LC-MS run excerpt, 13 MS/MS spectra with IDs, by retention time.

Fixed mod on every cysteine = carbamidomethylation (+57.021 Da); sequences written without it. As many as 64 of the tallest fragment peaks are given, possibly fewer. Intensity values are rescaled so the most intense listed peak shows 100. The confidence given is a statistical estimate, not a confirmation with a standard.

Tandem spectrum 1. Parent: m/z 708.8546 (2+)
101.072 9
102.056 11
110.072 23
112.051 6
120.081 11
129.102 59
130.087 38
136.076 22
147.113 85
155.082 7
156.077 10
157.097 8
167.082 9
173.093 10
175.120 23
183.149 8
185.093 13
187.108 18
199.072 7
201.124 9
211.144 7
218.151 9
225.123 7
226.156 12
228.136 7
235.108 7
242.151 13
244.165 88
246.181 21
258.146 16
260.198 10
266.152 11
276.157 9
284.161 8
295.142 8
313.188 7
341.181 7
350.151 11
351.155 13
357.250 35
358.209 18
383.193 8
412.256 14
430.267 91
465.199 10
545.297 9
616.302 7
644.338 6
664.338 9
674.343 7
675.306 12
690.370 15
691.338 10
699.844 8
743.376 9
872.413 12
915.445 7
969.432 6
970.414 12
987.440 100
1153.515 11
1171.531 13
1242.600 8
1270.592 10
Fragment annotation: 147.113 is y1 +K, 246.181 is y2 +V, 430.267 is y4 +PS, 545.297 is y5 +D, 674.343 is y6 +E, 743.376 is b6, 872.413 is b7 +E, 987.440 is b8 +D, 1171.531 is b10 +PS, 1270.592 is b11 +V, 129.102 is y1-H2O, 130.087 is y1-NH3, 412.256 is y4-H2O, 1242.600 is y11-H2O, 969.432 is b8-H2O, 970.414 is b8-NH3, 1153.515 is b10-H2O, 699.844 is precursor-H2O++, 157.097 is internal PS-CO, 167.082 is internal PS-H2O, 185.093 is internal PS, 187.108 is internal SV, 242.151 is internal QL, 266.152 is internal PSV-H2O, 284.161 is internal PSV, 101.072 is Imm-Q, 102.056 is Imm-E
Leading candidate: RSEQLEEDPSVK
Confidence: high, 90%
Molecular formula: C58H97N17O24 | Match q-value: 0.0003 | Source protein: Resistance to inhibitors of cholinesterase protein 3 (ric-3, Q22472)

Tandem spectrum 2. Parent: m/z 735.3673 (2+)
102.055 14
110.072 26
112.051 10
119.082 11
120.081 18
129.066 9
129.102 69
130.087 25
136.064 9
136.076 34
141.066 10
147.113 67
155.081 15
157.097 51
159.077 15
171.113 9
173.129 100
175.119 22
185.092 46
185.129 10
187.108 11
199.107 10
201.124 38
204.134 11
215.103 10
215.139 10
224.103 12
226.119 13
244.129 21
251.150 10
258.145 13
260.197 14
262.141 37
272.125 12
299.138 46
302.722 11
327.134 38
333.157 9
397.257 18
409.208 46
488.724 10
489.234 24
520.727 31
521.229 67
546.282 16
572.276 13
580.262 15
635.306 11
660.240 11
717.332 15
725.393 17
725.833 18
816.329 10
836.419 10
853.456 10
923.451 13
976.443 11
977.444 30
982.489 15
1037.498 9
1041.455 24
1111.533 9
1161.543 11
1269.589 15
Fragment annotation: 147.113 is y1 +K, 260.197 is y2 +I, 397.257 is y3 +H, 725.393 is y6 +EAQ, 853.456 is y7 +Q, 982.489 is y8 +E, 1111.533 is y9 +E, 635.306 is y11++ +GT, 201.124 is b2 +SL, 258.145 is b3 +G, 129.102 is y1-H2O, 130.087 is y1-NH3, 836.419 is y7-NH3, 173.129 is a2, 102.055 is Imm-E, 110.072 is Imm-H
Leading candidate: SLGTEEQEAQHIK
Confidence: very high, 99%
Molecular formula: C61H100N18O24 | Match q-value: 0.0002 | Source protein: Septin and tuftelin-interacting protein 1 homolog (stip-1, Q17784)

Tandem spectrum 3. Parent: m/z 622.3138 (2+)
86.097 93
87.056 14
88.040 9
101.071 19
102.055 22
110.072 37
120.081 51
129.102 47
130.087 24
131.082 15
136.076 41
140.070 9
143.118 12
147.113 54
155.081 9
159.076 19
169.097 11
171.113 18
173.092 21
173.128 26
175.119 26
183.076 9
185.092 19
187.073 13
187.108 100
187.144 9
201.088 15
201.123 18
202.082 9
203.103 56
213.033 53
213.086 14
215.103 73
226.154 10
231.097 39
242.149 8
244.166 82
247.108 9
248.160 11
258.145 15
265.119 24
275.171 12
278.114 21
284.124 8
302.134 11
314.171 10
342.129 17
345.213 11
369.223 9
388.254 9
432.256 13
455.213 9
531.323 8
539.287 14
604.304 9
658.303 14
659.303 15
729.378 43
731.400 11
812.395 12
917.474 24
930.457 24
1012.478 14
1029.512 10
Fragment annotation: 147.113 is y1 +K, 275.171 is y2 +Q, 388.254 is y3 +I, 729.378 is y6 +PDE, 930.457 is y8 +SN, 1029.512 is y9 +V, 215.103 is b2 +DV, 314.171 is b3 +V, 129.102 is y1-H2O, 130.087 is y1-NH3, 258.145 is y2-NH3, 88.040 is a1, 187.108 is a2, 342.129 is internal PDE, 455.213 is internal PDEI, 86.097 is Imm-L/I, 87.056 is Imm-N, 101.071 is Imm-Q, 102.055 is Imm-E
Leading candidate: DVVSNPDEIQK
Confidence: very high, 99%
Molecular formula: C52H86N14O21 | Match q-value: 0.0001 | Source protein: Esterase cest-33 (cest-33, Q07085)

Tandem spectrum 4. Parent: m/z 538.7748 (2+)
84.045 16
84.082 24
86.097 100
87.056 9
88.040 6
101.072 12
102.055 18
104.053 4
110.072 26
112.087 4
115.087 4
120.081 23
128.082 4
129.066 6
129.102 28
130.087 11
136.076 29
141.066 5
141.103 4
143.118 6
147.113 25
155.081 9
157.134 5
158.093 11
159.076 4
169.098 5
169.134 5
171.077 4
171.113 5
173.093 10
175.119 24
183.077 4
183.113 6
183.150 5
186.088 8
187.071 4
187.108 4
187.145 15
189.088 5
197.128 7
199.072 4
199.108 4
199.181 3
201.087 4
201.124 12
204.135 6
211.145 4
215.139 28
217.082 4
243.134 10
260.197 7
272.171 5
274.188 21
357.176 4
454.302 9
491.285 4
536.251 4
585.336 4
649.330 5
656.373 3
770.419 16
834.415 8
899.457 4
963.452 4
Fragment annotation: 175.119 is y1 +R, 274.188 is y2 +V, 536.251 is y4 +M[+15.9949]D, 649.330 is y5 +L, 834.415 is y7 +NA, 963.452 is y8 +E, 243.134 is b2 +IE, 357.176 is b3 +N, 158.093 is y1-NH3, 585.336 is y5-CH4SO, 656.373 is y6-CH4SO, 770.419 is y7-CH4SO, 899.457 is y8-CH4SO, 215.139 is a2, 84.045 is Imm-E-H2O, 86.097 is Imm-L/I, 87.056 is Imm-N, 88.040 is Imm-D, 102.055 is Imm-E, 104.053 is Imm-M, 112.087 is Imm-R-NH3
Leading candidate: IENALM[+15.9949]DVR
Confidence: very high, 99%
Molecular formula: C44H77N13O16S | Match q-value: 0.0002 | Source protein: Transmembrane and coiled-coil domains protein 2 (C15H9.4, Q18025)

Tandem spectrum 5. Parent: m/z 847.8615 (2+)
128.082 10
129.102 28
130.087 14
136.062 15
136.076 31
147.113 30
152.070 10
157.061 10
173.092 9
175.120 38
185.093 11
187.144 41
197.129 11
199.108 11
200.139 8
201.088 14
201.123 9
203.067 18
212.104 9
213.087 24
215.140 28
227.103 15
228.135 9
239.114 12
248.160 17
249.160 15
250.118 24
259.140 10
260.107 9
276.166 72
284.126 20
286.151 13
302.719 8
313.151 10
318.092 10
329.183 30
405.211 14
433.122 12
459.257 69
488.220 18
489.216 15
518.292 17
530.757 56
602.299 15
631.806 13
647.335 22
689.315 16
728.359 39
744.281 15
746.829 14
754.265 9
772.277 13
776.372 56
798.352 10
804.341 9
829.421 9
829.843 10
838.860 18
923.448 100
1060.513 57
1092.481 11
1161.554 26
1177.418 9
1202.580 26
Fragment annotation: 175.120 is y1 +R, 276.166 is y2 +T, 405.211 is y3 +E, 518.292 is y4 +I, 647.335 is y5 +E, 776.372 is y6 +E, 923.448 is y7 +F, 1060.513 is y8 +H, 530.757 is y8++, 1161.554 is y9 +T, 631.806 is y10++ +T, 689.315 is y11++ +D, 746.829 is y12++ +D, 804.341 is y13++ +D, 203.067 is b2 +SD, 318.092 is b3 +D, 433.122 is b4 +D, 772.277 is b7 +TTH, 1177.418 is b10 +FEE, 259.140 is y2-NH3, 754.265 is b7-H2O, 744.281 is a7, 838.860 is precursor-H2O++, 239.114 is internal TH
Leading candidate: SDDDTTHFEEIETR
Confidence: very high, 99%
Molecular formula: C69H103N19O31 | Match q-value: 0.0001 | Source protein: Rho-associated protein kinase let-502 (let-502, P92199)

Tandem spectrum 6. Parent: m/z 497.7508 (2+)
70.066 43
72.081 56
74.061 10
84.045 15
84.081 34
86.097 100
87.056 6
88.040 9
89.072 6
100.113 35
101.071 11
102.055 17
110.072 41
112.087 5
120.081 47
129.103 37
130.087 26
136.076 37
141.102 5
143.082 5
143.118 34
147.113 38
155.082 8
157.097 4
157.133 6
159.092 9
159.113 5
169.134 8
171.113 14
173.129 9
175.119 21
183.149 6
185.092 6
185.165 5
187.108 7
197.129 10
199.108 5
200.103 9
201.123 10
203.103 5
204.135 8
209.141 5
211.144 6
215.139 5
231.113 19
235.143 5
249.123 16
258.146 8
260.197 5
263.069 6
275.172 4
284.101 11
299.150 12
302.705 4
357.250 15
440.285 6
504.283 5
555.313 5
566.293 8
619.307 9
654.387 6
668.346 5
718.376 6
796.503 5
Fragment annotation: 147.113 is y1 +K, 260.197 is y2 +L, 357.250 is y3 +P, 504.283 is y4 +M[+15.9949], 619.307 is y5 +D, 718.376 is y6 +V, 129.103 is y1-H2O, 130.087 is y1-NH3, 440.285 is y4-CH4SO, 555.313 is y5-CH4SO, 102.055 is a1, 249.123 is a2, 183.149 is internal PL-CO, 211.144 is internal PL, 263.069 is internal DM[+15.9949], 70.066 is Imm-P, 72.081 is Imm-V, 84.045 is Imm-E-H2O, 84.081 is Imm-K-NH3, 86.097 is Imm-L/I, 88.040 is Imm-D, 120.081 is Imm-F
Leading candidate: EFVDM[+15.9949]PLK
Confidence: very high, 99%
Molecular formula: C45H71N9O14S | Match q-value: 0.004

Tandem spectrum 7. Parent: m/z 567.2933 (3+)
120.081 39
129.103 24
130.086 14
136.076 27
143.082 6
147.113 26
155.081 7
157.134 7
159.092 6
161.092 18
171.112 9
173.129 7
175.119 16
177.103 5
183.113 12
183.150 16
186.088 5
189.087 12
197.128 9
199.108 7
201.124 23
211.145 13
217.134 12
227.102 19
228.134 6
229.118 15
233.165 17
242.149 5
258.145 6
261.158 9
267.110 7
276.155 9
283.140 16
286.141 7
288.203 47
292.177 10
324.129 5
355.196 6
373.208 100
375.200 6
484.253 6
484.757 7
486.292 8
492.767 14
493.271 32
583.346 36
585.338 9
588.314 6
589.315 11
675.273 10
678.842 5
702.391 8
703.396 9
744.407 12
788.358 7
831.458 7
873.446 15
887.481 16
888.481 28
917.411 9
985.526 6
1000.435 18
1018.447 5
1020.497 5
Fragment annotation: 147.113 is y1 +K, 276.155 is y2 +E, 373.208 is y3 +P, 486.292 is y4 +L, 583.346 is y5 +P, 292.177 is y5++, 189.087 is b2 +TS, 675.273 is b6, 788.358 is b7 +L, 1018.447 is b9 +ET, 129.103 is y1-H2O, 130.086 is y1-NH3, 258.145 is y2-H2O, 355.196 is y3-H2O, 1000.435 is b9-H2O, 161.092 is a2, 324.129 is internal GHE, 136.076 is Imm-Y
Leading candidate: TSYGHELETVPLPEK
Confidence: very high, 99%
Molecular formula: C76H118N18O26 | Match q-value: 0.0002 | Source protein: Peptide transporter family 1 (pept-1, Q21219)

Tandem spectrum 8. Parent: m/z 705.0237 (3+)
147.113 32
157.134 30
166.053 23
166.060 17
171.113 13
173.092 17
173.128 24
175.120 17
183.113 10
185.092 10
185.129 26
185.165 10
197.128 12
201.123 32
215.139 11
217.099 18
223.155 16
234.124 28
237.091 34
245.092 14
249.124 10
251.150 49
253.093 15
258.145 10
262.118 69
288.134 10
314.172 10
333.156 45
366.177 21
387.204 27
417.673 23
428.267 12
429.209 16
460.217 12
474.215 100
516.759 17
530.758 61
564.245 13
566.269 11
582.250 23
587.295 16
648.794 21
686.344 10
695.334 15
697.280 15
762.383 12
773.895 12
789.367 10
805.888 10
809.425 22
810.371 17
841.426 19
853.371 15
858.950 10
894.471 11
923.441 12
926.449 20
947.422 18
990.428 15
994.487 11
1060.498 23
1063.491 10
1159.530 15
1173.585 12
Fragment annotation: 147.113 is y1 +K, 853.371 is y8, 990.428 is y9 +H, 564.245 is y10++ +H, 762.383 is y14++, 805.888 is y15++ +S, 841.426 is y16++ +A, 262.118 is b2 +FN, 333.156 is b3 +A, 789.367 is y8-CH4SO, 1063.491 is y10-CH4SO, 245.092 is b2-NH3, 686.344 is b7-NH3, 234.124 is a2, 258.145 is internal VAS
Leading candidate: FNAVASLGLIHHGQESSAM[+15.9949]K
Confidence: high, 90%
Molecular formula: C91H145N27O29S | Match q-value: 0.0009 | Source protein: 26S proteasome non-ATPase regulatory subunit 1 (rpn-2, Q18115)

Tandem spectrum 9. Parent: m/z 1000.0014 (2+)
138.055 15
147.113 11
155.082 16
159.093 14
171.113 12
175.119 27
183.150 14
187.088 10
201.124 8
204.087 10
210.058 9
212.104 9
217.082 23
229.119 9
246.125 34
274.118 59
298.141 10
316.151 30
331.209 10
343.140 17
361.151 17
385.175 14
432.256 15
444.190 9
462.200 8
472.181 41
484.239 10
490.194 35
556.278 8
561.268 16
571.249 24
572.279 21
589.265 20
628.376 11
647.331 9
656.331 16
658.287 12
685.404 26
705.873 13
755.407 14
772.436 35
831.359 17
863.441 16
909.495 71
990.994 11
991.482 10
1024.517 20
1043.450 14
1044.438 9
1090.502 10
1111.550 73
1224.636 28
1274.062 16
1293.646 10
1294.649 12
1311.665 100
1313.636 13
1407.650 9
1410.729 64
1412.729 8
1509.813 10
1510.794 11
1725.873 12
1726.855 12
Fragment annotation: 175.119 is y1 +R, 331.209 is y3 +GV, 432.256 is y4 +T, 628.376 is y6 +PV, 685.404 is y7 +G, 772.436 is y8 +S, 909.495 is y9 +H, 1024.517 is y10 +D, 1111.550 is y11 +S, 556.278 is y11++, 1224.636 is y12 +L, 1311.665 is y13 +S, 656.331 is y13++, 1410.729 is y14 +V, 705.873 is y14++, 1509.813 is y15 +V, 755.407 is y15++, 1725.873 is y17 +SE, 863.441 is y17++, 274.118 is b2 +SW, 361.151 is b3 +S, 490.194 is b4 +E, 589.265 is b5 +V, 1090.502 is b10, 1293.646 is y13-H2O, 1294.649 is y13-NH3, 647.331 is y13-H2O++, 343.140 is b3-H2O, 472.181 is b4-H2O, 571.249 is b5-H2O, 246.125 is a2, 462.200 is a4, 561.268 is a5, 990.994 is precursor-H2O++, 991.482 is precursor-NH3++, 155.082 is internal GP, 201.124 is internal SL, 217.082 is internal SE, 229.119 is internal EV, 298.141 is internal SEV-H2O, 316.151 is internal SEV, 159.093 is Imm-W
Leading candidate: SWSEVVSLSDHSGPVTGVR
Confidence: very high, 99%
Molecular formula: C86H135N25O30 | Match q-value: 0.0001 | Source protein: Pre-mRNA-processing factor 19 (prp-19, Q10051)

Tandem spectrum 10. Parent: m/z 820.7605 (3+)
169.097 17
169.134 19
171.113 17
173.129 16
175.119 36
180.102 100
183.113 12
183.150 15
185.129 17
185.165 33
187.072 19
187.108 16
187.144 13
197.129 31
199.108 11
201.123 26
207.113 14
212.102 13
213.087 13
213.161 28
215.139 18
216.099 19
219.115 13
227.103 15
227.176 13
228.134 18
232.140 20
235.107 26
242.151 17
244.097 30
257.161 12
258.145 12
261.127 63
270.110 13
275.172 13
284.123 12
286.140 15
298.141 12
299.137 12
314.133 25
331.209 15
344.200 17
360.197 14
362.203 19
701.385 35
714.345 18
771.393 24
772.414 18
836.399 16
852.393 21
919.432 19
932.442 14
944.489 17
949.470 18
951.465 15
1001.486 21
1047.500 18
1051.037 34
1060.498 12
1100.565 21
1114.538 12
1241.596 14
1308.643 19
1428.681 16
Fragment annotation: 275.172 is y2 +QK, 362.203 is y3 +S, 701.385 is y6 +PEL, 772.414 is y7 +A, 1001.486 is y9 +ND, 1308.643 is y12 +GHI, 1051.037 is y19++, 1100.565 is y20++ +V, 261.127 is b2 +IM[+15.9949], 360.197 is b3 +V, 257.161 is y2-H2O, 258.145 is y2-NH3, 771.393 is y14-NH3++, 949.470 is y17-NH3++, 197.129 is b2-CH4SO, 836.399 is b15-NH3++, 284.123 is internal DAP, 298.141 is internal APE
Leading candidate: IM[+15.9949]VSVDQLHLGHINDAPELSQK
Confidence: high, 90%
Molecular formula: C106H174N30O35S | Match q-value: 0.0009

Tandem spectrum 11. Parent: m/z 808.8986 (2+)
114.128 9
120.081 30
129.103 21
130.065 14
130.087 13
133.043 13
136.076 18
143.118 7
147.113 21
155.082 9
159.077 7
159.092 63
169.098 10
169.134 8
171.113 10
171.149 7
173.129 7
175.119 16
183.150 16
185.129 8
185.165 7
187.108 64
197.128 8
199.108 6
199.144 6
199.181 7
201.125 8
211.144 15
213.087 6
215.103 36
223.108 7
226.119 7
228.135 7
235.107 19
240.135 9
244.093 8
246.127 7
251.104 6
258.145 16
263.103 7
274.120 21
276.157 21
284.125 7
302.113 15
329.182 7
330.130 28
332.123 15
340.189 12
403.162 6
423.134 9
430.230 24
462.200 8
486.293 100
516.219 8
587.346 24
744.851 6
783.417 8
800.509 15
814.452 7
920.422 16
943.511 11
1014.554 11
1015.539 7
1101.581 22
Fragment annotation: 147.113 is y1 +K, 276.157 is y2 +E, 486.293 is y4 +PI, 587.346 is y5 +T, 943.511 is y8 +ENL, 1014.554 is y9 +A, 1101.581 is y10 +S, 215.103 is b2 +DV, 330.130 is b3 +D, 129.103 is y1-H2O, 130.087 is y1-NH3, 258.145 is y2-H2O, 187.108 is a2, 159.077 is internal SA, 171.113 is internal TP-CO, 183.150 is internal PI-CO, 199.108 is internal TP, 211.144 is internal PI, 228.135 is internal NL, 244.093 is internal EN, 274.120 is internal WS, 302.113 is internal DW, 329.182 is internal NLT, 340.189 is internal PIE, 159.092 is Imm-W
Leading candidate: DVDWSAENLTPIEK
Confidence: very high, 99%
Molecular formula: C71H109N17O26 | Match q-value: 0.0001 | Source protein: RNA helicase (ddx-17, Q9XUW5)

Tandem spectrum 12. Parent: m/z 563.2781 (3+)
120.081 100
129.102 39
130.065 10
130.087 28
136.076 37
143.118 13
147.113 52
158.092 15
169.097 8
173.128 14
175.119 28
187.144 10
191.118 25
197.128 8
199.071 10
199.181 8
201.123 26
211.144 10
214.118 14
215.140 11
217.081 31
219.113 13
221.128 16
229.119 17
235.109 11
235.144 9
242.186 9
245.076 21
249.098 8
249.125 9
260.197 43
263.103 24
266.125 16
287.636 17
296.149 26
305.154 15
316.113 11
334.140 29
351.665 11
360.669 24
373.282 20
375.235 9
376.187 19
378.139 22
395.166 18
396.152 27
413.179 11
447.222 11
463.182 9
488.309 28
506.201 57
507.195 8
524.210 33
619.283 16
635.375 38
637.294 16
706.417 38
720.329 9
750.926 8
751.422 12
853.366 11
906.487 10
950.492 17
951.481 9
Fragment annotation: 147.113 is y1 +K, 260.197 is y2 +L, 373.282 is y3 +I, 187.144 is y3++, 488.309 is y4 +D, 635.375 is y5 +F, 706.417 is y6 +A, 950.492 is y8 +DE, 396.152 is b3 +EEH, 524.210 is b4 +Q, 637.294 is b5 +L, 853.366 is b7 +TD, 129.102 is y1-H2O, 130.087 is y1-NH3, 242.186 is y2-H2O, 378.139 is b3-H2O, 506.201 is b4-H2O, 619.283 is b5-H2O, 720.329 is b6-H2O, 360.669 is b6-H2O++, 191.118 is internal AF-CO, 197.128 is internal LT-H2O, 199.071 is internal TD-H2O, 201.123 is internal DI-CO, 215.140 is internal LT, 217.081 is internal TD, 219.113 is internal AF, 229.119 is internal DI, 235.109 is internal FD-CO, 245.076 is internal DE, 263.103 is internal FD, 266.125 is internal HQ, 316.113 is internal DEA, 334.140 is internal AFD, 376.187 is internal FDI, 395.166 is internal EHQ, 447.222 is internal AFDI, 463.182 is internal DEAF, 120.081 is Imm-F
Leading candidate: EEHQLTDEAFDILK
Confidence: very high, 99%
Molecular formula: C74H114N18O27 | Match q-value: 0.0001 | Source protein: Myosin-2 (myo-2, P12845)

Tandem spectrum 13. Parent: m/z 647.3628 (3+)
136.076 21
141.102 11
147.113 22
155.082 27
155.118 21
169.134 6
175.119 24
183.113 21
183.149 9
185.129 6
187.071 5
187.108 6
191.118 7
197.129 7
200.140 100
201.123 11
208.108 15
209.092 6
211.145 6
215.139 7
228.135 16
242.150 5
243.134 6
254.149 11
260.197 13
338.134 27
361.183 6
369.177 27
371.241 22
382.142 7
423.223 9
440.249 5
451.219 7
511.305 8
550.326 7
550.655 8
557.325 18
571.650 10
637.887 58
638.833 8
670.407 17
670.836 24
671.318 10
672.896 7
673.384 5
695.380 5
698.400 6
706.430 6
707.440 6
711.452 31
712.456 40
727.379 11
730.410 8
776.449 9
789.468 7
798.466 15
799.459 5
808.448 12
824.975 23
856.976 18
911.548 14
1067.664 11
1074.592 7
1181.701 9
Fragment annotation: 147.113 is y1 +K, 260.197 is y2 +L, 672.896 is y11++, 730.410 is y12++ +D, 808.448 is y14++ +GV, 856.976 is y15++ +P, 571.650 is y15+++, 228.135 is b2 +NI, 695.380 is b7, 670.836 is b12++, 727.379 is b13++ +L, 1181.701 is y10-CH4SO, 698.400 is y12-CH4SO++, 776.449 is y14-CH4SO++, 824.975 is y15-CH4SO++, 200.140 is a2, 254.149 is internal PGV, 369.177 is internal PGVD
Leading candidate: NIPGVDVM[+15.9949]NVERLNLLK
Confidence: very high, 99%
Molecular formula: C84H146N24O26S | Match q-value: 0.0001 | Source protein: Large ribosomal subunit protein uL4 (rpl-4, O02056)

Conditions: Species listed for the study: Caenorhabditis elegans and Homo sapiens. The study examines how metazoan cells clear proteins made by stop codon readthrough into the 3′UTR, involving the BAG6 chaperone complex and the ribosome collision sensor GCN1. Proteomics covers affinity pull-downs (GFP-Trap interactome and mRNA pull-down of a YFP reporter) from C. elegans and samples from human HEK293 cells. The peptides result from digestion with trypsin. MS/MS on Q Exactive HF, fragmentation by HCD.